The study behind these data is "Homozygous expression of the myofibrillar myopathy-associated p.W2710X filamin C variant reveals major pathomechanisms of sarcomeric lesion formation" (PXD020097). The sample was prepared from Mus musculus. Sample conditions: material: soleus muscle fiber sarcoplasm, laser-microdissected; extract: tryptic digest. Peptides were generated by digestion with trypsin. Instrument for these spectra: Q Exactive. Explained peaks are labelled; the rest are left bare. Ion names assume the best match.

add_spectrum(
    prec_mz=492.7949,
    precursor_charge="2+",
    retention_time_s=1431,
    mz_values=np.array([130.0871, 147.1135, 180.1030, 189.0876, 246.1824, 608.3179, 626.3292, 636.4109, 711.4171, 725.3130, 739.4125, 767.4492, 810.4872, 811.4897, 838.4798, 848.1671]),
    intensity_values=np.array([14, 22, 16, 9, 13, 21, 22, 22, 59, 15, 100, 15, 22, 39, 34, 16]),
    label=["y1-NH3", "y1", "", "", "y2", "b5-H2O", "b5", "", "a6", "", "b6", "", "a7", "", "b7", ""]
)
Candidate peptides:
* (+57.02)-ESRPVIVK	unlikely
* E(+57.02)SRPVIVK	unlikely
The doubt is over which residue is modified.